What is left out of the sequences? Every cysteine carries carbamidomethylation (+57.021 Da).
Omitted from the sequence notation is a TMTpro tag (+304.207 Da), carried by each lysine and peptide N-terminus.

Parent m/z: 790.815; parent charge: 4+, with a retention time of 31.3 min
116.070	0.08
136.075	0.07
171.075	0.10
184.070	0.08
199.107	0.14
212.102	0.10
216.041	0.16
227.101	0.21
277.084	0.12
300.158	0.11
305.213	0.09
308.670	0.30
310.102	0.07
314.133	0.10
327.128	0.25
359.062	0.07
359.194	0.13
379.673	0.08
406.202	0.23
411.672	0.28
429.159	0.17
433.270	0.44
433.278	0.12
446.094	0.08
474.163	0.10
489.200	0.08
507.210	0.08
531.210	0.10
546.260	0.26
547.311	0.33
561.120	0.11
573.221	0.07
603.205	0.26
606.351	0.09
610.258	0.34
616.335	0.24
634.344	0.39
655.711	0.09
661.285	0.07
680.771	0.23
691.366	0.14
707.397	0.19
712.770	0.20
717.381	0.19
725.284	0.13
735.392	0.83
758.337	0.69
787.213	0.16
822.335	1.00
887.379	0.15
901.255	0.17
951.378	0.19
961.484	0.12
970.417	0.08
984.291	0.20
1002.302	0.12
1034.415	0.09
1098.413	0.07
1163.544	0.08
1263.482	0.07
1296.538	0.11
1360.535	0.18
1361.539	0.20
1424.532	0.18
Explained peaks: 406.202 y4; 610.258 y6; 725.284 y7; 822.335 y8; 411.672 y8++; 951.378 y9; 1098.413 y10; 1424.532 y13; 712.770 y13++; 433.270 b1; 547.311 b2; 634.344 b3; 735.392 b4; 961.484 b6; 1163.544 b8; 546.260 y6-CH4SO; 661.285 y7-CH4SO; 758.337 y8-CH4SO; 379.673 y8-CH4SO++; 887.379 y9-CH4SO; 1034.415 y10-CH4SO; 1263.482 y12-CH4SO; 1360.535 y13-CH4SO; 680.771 y13-CH4SO++; 616.335 b3-H2O; 717.381 b4-H2O; 606.351 a3; 707.397 a4; 199.107 internal-TP; 212.102 internal-PN; 227.101 internal-PE; 277.084 internal-M(ox)E; 314.133 internal-PES; 327.128 internal-PND; 359.062 internal-DY(ph); 429.159 internal-PESD; 446.094 internal-SDY(ph); 474.163 internal-PNDM(ox); 561.120 internal-SDY(ph)D; 603.205 internal-PNDM(ox)E; 787.213 internal-PESDY(ph)D; 136.075 imm(Y); 216.041 imm(Y(ph)); 305.213 whole tag; 1361.539 y13-CH4SO isotope
Shortlist:
  QNSTPESDY(ph)DNTPNDM(ox)EPDGM(ox)GSSR (prob. 0.65)
  QNSTPESDYDNT(ph)PNDM(ox)EPDGM(ox)GSSR (prob. 0.30)
The site of the modification is ambiguous.
Source protein: ARF GTPase-activating protein GIT2 (GIT2, Q14161); Position in protein: 584-608; Observed mass: 3159.231 Da

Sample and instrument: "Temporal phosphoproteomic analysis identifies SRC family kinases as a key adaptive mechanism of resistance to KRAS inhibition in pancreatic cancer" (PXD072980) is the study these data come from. organism=Homo sapiens. Sample details: material: pancreatic cancer cells. Proteolysis: trypsin. Spectra from Orbitrap Exploris 480, fragmentation method HCD.